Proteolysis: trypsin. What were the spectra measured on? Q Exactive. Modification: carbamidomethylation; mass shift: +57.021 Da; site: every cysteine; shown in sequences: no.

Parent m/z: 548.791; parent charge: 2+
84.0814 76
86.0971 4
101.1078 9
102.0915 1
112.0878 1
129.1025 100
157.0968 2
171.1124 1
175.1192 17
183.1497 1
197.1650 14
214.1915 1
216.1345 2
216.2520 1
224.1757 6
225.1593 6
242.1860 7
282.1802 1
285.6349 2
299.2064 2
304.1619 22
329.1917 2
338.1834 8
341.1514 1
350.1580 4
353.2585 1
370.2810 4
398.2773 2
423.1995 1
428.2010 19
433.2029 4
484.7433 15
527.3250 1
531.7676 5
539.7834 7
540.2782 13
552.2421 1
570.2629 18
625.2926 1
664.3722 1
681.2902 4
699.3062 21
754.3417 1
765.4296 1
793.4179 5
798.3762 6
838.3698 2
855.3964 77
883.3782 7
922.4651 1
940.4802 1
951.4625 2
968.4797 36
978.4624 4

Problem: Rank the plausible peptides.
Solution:
#1 KLGVEHEER 99%

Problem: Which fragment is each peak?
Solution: 175.12 y1 | 304.16 y2 | 433.20 y3 | 570.26 y4 | 285.63 y4²⁺ | 699.31 y5 | 350.16 y5²⁺ | 798.38 y6 | 855.40 y7 | 428.20 y7²⁺ | 968.48 y8 | 484.74 y8²⁺ | 242.19 b2 | 299.21 b3 | 398.28 b4 | 664.37 b6 | 793.42 b7 | 922.47 b8 | 681.29 y5-H2O | 341.15 y5-H2O²⁺ | 838.37 y7-NH3 | 951.46 y8-NH3 | 224.18 b2-H2O | 225.16 b2-NH3 | 282.18 b3-NH3 | 101.11 a1 | 214.19 a2 | 370.28 a4 | 765.43 a7 | 539.78 precursor-H2O²⁺ | 540.28 precursor-NH3²⁺ | 129.10 internal-GV-CO | 157.10 internal-GV | 171.11 internal-LG | 423.20 internal-GVEH | 84.08 imm K-NH3 | 86.10 imm L/I | 112.09 imm R-NH3

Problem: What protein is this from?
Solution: Thioredoxin reductase (trxB, Q0RAP6), residues 115 to 123.

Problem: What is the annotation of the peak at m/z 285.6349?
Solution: That's y4²⁺ at m/z 285.6349, in other words the last 4 residues (HEER), charge 2+.